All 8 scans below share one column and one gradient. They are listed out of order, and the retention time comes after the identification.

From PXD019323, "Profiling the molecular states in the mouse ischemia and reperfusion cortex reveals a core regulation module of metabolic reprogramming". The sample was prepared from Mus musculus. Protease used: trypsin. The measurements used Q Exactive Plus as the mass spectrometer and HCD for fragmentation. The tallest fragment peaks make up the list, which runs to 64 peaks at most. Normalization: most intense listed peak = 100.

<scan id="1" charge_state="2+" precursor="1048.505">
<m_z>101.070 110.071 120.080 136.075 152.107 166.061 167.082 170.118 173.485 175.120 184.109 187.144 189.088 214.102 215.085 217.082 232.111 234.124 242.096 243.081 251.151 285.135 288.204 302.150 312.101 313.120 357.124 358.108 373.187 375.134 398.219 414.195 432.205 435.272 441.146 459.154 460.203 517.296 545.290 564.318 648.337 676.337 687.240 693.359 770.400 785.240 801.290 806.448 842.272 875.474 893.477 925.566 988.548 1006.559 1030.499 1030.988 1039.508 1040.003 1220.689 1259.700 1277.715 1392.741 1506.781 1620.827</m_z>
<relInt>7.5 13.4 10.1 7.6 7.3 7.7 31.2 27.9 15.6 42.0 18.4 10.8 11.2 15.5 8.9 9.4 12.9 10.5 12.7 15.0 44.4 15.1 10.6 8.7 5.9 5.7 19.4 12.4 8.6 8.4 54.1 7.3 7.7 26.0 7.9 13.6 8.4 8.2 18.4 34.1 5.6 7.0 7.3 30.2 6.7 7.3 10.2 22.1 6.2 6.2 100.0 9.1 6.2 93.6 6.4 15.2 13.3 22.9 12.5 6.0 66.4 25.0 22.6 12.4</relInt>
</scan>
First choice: QMDTNNDGK[+86.0368]LSLEEFIR, probability 0.90
Annotated peaks:
101.070,a1
120.080,immonium F
175.120,y1
189.088,int. DT-28
217.082,int. DT
232.111,a2
242.096,b2-18
243.081,b2-17
288.204,y2
357.124,b3-18
358.108,b3-17
375.134,b3
435.272,y3
459.154,b4-17
564.318,y4
676.337,y5-17
687.240,b6-17
693.359,y5
801.290,b7-18
806.448,y6
893.477,y7
988.548,y8-18
1006.559,y8
1039.508,precursor-18^2
1040.003,precursor-18^2+i
1220.689,y9
1259.700,y10-18
1277.715,y10
1392.741,y11
1506.781,y12
1620.827,y13
RT: 42.1 min

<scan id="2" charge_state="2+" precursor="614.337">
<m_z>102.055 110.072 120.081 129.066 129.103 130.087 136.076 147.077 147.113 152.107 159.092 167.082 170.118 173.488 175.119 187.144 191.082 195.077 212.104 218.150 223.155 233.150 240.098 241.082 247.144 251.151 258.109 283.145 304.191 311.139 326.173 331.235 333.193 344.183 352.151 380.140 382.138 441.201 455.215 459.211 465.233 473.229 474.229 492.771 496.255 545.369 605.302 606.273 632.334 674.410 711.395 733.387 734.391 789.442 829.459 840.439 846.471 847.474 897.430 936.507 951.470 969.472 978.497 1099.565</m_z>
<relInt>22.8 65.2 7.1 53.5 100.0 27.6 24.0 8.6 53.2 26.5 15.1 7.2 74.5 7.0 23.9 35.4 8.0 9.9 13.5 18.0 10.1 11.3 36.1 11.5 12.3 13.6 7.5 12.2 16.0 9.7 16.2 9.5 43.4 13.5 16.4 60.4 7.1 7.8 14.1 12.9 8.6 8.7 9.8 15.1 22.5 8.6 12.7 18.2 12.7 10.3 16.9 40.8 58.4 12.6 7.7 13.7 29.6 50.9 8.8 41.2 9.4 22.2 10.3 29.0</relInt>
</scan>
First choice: KYFDEK[+86.0368]IAK, probability 0.90
Annotated peaks:
102.055,immonium E
120.081,immonium F
129.103,y1-18
130.087,y1-17
136.076,immonium Y
147.113,y1
218.150,y2
331.235,y3
545.369,y4
674.410,y5
789.442,y6
897.430,b6
936.507,y7
1099.565,y8
RT: 16.9 min

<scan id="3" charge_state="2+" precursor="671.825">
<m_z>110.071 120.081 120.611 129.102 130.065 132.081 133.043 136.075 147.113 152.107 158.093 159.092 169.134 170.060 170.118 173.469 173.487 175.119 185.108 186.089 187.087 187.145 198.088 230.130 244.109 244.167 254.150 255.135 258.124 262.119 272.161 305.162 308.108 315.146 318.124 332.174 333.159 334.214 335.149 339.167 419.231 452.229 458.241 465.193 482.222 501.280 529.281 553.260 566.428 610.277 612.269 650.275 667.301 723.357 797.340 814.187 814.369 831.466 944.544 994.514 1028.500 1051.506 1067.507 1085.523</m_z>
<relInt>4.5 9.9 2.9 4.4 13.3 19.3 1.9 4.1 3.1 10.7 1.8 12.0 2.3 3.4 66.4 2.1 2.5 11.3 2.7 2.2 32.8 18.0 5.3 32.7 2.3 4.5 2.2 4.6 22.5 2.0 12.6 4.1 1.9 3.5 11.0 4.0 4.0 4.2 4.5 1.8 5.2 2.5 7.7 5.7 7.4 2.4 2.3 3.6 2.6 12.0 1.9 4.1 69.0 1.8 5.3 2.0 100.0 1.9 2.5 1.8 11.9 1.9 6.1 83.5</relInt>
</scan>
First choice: AWGK[+86.0368]FGGAFC[+57.0215]R, probability 0.90
Annotated peaks:
120.081,immonium F
133.043,immonium C(cam)
158.093,y1-17
159.092,immonium W
175.119,y1
186.089,int. GGA
230.130,a2
244.109,int. WG
244.167,int. GK[+86.0368]-28
258.124,b2
262.119,int. FGG
272.161,int. GK[+86.0368]
308.108,int. FC[+57.0215]
315.146,b3
318.124,y2-17
333.159,int. FGGA
335.149,y2
419.231,int. GK[+86.0368]F
458.241,int. WGK[+86.0368]
465.193,y3-17
482.222,y3
501.280,a4
529.281,b4
553.260,y4
610.277,y5
650.275,y6-17
667.301,y6
797.340,y7-17
814.369,y7
1028.500,y8
1085.523,y9
RT: 31.9 min

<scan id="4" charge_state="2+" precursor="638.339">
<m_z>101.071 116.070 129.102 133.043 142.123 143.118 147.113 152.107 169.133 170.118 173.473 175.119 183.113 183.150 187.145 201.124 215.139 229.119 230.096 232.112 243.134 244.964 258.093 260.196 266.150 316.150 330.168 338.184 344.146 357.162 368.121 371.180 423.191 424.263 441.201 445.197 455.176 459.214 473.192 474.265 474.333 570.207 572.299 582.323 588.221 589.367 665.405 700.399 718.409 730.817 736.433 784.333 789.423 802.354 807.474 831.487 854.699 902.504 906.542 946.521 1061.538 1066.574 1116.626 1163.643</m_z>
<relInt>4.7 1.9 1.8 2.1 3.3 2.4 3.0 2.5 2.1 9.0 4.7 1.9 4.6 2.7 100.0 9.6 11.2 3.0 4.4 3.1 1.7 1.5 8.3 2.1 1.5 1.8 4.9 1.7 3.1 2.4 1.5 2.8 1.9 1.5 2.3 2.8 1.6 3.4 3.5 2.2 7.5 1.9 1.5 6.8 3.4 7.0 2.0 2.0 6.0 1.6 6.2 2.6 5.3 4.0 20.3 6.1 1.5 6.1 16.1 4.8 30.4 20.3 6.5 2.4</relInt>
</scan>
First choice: TIDDLEDK[+86.0368]LK, probability 0.90
Annotated peaks:
129.102,y1-18
147.113,y1
187.145,a2
201.124,int. ID-28
215.139,b2
229.119,int. ID
243.134,int. LE
260.196,y2
330.168,b3
344.146,int. IDD
441.201,int. EDK[+86.0368]-18
445.197,b4
459.214,int. EDK[+86.0368]
473.192,int. DDLE
474.333,y3
572.299,int. LEDK[+86.0368]
589.367,y4
700.399,y5-18
718.409,y5
784.333,b7-18
802.354,b7
831.487,y6
946.521,y7
1061.538,y8
RT: 29.5 min

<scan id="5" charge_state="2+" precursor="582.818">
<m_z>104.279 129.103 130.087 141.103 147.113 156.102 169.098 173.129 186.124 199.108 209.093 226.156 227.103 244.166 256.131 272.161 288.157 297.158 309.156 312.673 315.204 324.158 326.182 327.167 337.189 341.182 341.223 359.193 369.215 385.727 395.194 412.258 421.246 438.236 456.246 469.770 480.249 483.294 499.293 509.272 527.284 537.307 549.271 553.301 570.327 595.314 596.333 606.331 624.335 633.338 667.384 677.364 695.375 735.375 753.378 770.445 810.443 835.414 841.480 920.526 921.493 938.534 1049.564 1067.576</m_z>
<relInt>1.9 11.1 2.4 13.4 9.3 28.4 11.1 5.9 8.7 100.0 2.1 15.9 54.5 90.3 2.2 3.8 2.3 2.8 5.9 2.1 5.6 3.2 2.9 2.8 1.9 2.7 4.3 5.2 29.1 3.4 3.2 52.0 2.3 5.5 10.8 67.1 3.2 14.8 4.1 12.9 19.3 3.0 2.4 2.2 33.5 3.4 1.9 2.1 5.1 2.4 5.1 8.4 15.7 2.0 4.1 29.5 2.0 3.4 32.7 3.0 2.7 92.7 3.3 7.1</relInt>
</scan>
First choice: PEPAK[+72.0211]SAPAPK, probability 0.90
Annotated peaks:
129.103,y1-18
130.087,y1-17
141.103,int. PA-28
147.113,y1
169.098,int. PA
199.108,a2
209.093,b2-18
226.156,y2-18
227.103,b2
244.166,y2
256.131,int. SAP
272.161,int. AK[+72.0211]
288.157,int. K[+72.0211]S
315.204,y3
324.158,b3
327.167,int. SAPA
337.189,int. APAP
341.182,int. AK[+72.0211]S-18
359.193,int. AK[+72.0211]S
369.215,int. PAK[+72.0211]
385.727,y7^2
395.194,b4
412.258,y4
421.246,y8^2
456.246,int. PAK[+72.0211]S
469.770,y9^2
483.294,y5
527.284,int. PAK[+72.0211]SA
553.301,y6-17
570.327,y6
595.314,b5
624.335,int. PAK[+72.0211]SAP
735.375,b7-18
753.378,b7
770.445,y7
841.480,y8
920.526,y9-18
938.534,y9
1049.564,y10-18
1067.576,y10
RT: 8.7 min

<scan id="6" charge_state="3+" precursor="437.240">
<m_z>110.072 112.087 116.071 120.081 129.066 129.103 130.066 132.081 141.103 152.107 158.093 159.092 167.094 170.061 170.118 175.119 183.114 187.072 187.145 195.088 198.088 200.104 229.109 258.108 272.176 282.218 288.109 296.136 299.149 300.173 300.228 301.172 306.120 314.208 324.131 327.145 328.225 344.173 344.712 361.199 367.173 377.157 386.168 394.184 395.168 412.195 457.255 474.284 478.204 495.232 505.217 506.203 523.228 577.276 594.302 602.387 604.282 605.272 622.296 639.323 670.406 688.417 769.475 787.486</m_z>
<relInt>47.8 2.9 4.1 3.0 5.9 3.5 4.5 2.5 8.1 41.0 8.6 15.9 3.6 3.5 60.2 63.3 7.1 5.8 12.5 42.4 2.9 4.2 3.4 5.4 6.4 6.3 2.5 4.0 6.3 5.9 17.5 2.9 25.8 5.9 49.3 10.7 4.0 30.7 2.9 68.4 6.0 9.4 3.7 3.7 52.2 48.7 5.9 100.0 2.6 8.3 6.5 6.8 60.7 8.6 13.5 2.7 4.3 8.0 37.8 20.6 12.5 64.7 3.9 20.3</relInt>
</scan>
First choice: HGEAQVK[+86.0368]IWR, probability 0.90
Annotated peaks:
110.072,immonium H
112.087,immonium R-17
158.093,y1-17
159.092,immonium W
167.094,a2
175.119,y1
187.072,int. GE
195.088,b2
198.088,b4^2
200.104,int. AQ
258.108,int. GEA
272.176,int. IW-28
296.136,a3
300.173,int. IW
300.228,int. K[+86.0368]I-28
306.120,b3-18
314.208,int. VK[+86.0368]
324.131,b3
328.225,int. K[+86.0368]I
344.173,y2-17
344.712,y4^2
361.199,y2
367.173,a4
377.157,b4-18
386.168,int. GEAQ
395.168,b4
457.255,y3-17
474.284,y3
495.232,a5
505.217,b5-18
506.203,b5-17
523.228,b5
594.302,a6
604.282,b6-18
605.272,b6-17
622.296,b6
670.406,y4-18
688.417,y4
787.486,y5
RT: 19.7 min

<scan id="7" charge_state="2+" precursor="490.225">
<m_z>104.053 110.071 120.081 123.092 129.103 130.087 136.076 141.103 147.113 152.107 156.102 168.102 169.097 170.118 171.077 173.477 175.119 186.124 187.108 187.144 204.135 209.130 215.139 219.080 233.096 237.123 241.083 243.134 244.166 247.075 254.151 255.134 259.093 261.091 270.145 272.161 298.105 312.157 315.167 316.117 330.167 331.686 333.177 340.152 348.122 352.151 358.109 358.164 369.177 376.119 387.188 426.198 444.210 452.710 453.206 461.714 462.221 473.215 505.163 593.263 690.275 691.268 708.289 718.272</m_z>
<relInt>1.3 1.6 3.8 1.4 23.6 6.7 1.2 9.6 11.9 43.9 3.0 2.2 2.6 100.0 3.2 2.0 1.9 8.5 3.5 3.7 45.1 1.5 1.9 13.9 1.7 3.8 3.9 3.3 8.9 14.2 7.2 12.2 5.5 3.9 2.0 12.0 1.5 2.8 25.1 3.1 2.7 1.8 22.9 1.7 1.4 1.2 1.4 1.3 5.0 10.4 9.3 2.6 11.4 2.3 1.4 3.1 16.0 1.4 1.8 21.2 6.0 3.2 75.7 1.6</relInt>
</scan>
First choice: GK[+86.0368]DMEEGK, probability 0.90
Annotated peaks:
104.053,immonium M
129.103,y1-18
130.087,y1-17
147.113,y1
186.124,y2-18
187.108,y2-17
204.135,y2
219.080,int. DM-28
233.096,int. ME-28
241.083,int. EE-18
244.166,a2
247.075,int. DM
254.151,b2-18
255.134,b2-17
259.093,int. EE
261.091,int. ME
272.161,b2
298.105,int. EEG-18
315.167,y3-18
316.117,int. EEG
330.167,int. K[+86.0368]D
333.177,y3
358.109,int. DME-18
369.177,b3-18
376.119,int. DME
387.188,b3
444.210,y4-18
452.710,y7-18^2
453.206,y7-17^2
461.714,y7^2
462.221,y4
505.163,int. DMEE
593.263,y5
690.275,y6-18
691.268,y6-17
708.289,y6
RT: 6.9 min

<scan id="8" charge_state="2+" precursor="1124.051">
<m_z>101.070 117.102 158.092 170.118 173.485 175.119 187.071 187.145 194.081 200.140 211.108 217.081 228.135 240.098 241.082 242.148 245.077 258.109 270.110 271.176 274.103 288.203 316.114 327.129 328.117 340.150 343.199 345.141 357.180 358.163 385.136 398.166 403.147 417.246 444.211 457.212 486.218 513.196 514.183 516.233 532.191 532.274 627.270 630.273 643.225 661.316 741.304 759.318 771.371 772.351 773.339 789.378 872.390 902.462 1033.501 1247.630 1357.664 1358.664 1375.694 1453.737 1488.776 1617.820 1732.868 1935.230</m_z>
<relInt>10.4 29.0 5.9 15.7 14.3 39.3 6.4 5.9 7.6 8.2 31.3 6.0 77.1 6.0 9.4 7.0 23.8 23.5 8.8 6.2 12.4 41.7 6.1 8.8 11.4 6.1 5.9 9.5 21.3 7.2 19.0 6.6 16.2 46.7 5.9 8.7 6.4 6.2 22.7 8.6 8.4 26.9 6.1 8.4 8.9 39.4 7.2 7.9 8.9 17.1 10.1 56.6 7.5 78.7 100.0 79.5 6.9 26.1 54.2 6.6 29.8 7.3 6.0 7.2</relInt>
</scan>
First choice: VQESADELQK[+86.0368]MLQEDELR, probability 0.90
Annotated peaks:
101.070,immonium Q
158.092,y1-17
175.119,y1
187.071,int. AD
200.140,a2
211.108,b2-17
217.081,int. ES
228.135,b2
240.098,int. QE-18
242.148,int. LQ
245.077,int. DE
258.109,int. QE
271.176,y2-17
274.103,int. SAD
288.203,y2
316.114,int. ADE
327.129,int. QES-18
340.150,b3-17
343.199,int. QK[+86.0368]
345.141,int. QES
357.180,b3
358.163,int. DEL
403.147,int. ESAD
417.246,y3
444.211,b4
486.218,int. DELQ
532.274,y4
630.273,b6
661.316,y5
741.304,b7-18
759.318,b7
771.371,y6-18
772.351,y6-17
789.378,y6
902.462,y7
1033.501,y8
1247.630,y9
1358.664,y10-17
1375.694,y10
1488.776,y11
1617.820,y12
RT: 37.9 min